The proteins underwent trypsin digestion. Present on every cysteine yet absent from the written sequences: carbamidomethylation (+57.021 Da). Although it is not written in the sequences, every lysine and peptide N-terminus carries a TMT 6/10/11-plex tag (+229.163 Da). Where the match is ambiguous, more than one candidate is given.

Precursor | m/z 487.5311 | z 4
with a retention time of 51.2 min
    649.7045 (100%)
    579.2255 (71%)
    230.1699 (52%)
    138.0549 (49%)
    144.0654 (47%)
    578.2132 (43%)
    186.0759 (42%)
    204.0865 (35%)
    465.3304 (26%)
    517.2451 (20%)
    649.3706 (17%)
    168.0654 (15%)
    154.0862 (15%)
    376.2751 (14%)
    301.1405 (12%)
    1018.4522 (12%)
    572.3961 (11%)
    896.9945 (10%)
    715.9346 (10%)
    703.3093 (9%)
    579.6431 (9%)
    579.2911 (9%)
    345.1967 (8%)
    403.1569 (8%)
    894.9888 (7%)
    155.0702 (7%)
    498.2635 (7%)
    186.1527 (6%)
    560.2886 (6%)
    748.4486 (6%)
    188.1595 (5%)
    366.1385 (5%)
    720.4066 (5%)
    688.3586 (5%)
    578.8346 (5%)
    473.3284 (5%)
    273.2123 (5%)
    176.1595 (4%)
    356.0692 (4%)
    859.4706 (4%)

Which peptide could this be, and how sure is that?
DGN[Deamidated]GEVTDKPVK (confident, 98%)

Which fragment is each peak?
230.1699 (intact tag), 345.1967 (b1), 376.2751 (y1), 465.3304 (y4 2+), 517.2451 (b3), 572.3961 (y3), 649.7045 (parent 3+), 688.3586 (b9 2+), 703.3093 (b5), 715.9346 (y9 2+), 1018.4522 (b8)

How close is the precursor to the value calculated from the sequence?
Expected m/z 487.5305; deviation +1.2 ppm.

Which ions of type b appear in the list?
b1, b3, b5, b8 and b9.

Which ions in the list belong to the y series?
y1, y3, y4 and y9.